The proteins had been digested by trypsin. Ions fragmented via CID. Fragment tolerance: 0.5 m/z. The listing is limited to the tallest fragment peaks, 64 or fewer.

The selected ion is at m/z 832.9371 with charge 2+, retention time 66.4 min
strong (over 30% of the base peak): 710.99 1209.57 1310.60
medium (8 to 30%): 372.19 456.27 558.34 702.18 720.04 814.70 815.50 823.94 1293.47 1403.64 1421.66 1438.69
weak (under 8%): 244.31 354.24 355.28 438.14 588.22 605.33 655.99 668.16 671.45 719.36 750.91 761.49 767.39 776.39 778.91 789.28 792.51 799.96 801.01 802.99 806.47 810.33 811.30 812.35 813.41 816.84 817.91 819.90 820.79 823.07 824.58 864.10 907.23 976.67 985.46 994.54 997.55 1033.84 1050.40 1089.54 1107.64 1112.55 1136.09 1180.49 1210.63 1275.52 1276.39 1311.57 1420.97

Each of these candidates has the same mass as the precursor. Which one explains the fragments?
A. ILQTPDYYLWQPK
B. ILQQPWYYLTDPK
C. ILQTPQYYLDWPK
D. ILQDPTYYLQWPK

Option A: ILQTPDYYLWQPK.

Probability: 99%
Assignments: 1209.57 y9+, 710.99 y11-H2O++, 1310.60 y10+, 823.94 prec-H2O++, 720.04 y11++, 1421.66 b11+, 1293.47 b10+ or y10-NH3+, 456.27 b4+, 372.19 y3+, 558.34 y4+, 1403.64 b11-H2O+, 1438.69 y11+, 813.41 b7-H2O+, 1210.63 y9+ isotope, 1107.64 b9+, 767.39 y12-H2O++, 671.45 y5+, 997.55 y7+, 1089.54 b9-H2O+, 605.33 y9++, 354.24 y3-H2O+, 1112.55 y8+, 776.39 y12++, 994.54 b8+, 244.31 y2+, 655.99 y10++, 438.14 b4-H2O+, 1311.57 y10+ isotope